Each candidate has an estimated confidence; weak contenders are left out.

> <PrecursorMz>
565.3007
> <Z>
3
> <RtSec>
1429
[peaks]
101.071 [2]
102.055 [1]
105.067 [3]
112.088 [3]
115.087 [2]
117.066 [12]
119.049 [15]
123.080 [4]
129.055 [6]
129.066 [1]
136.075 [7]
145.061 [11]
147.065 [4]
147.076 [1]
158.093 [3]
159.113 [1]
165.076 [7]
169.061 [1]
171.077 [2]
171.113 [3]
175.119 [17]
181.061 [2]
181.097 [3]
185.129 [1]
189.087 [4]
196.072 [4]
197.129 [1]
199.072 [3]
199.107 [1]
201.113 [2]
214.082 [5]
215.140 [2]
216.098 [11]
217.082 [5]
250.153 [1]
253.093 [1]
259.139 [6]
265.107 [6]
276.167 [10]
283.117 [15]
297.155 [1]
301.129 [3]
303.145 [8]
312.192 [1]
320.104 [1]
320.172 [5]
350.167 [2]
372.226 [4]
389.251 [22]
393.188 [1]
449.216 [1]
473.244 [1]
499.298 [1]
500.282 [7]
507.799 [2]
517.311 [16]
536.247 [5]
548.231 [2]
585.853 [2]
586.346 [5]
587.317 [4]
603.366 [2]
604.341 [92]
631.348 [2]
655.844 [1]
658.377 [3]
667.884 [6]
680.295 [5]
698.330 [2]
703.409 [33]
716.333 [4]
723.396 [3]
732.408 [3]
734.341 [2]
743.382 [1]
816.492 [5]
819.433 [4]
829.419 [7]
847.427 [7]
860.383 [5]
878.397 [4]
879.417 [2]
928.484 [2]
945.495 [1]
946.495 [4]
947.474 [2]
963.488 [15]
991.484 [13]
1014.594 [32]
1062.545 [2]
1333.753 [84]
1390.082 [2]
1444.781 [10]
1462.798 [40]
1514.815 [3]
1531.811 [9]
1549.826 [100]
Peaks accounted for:
| m/z | ion |
|---|---|
| 1549.826 | y13 |
| 604.341 | y5 |
| 1333.753 | y11 |
| 1462.798 | y12 |
| 703.409 | y6 |
| 1014.594 | y9 |
| 389.251 | y3 |
| 175.119 | y1 |
| 517.311 | y4 |
| 963.488 | a9 |
| 991.484 | b9 |
| 117.066 | a2 |
| 216.098 | int SQ |
| 145.061 | b2 |
| 276.167 | y2 |
| 1444.781 | y12-H2O |
| 1531.811 | y13-H2O |
| 500.282 | y4-NH3 |
| 136.075 | imm(Y) |
| 259.139 | y2-NH3 |
| 217.082 | int SE |
| 320.172 | int YR |
| 860.383 | b8-H2O |
| 680.295 | b6 |
| 816.492 | y7 |
| 536.247 | int SEYR |
| 214.082 | b3-H2O |
| 587.317 | y5-NH3 |
| 372.226 | y3-NH3 |
| 878.397 | b8 |
| 189.087 | int SE-CO |
| 199.072 | int SE-H2O |
| 158.093 | y1-NH3 |
| 112.088 | imm(R-NH3) |
| 723.396 | y12-NH3²⁺ |
| 181.097 | int PT-H2O |
| 171.113 | int PT-CO |
| 658.377 | y11-H2O²⁺ |
| 585.853 | y10²⁺ |
| 101.071 | imm(Q) |
| 215.140 | int TL |
| 507.799 | y9²⁺ |
| 102.055 | imm(E) |
| 197.129 | int TL-H2O |
| 499.298 | y4-H2O |
| 250.153 | y4-H2O²⁺ |
| 312.192 | int PTL |
| 449.216 | int EYR |
| 199.107 | int PT |
Ranking:
- GSSEYRPTLVSQITR, probability 0.99
Modifications: none; Monoisotopic mass: 1692.8795 Da; Cleavages seen: 12 of 14; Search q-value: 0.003; Organism: Acanthamoeba castellanii; Observed mass: 1692.880 Da

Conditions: Species of origin: Acanthamoeba castellanii str. Neff. Sample details: strain: Neff; material: purified mature cyst walls. Digestion was done with trypsin.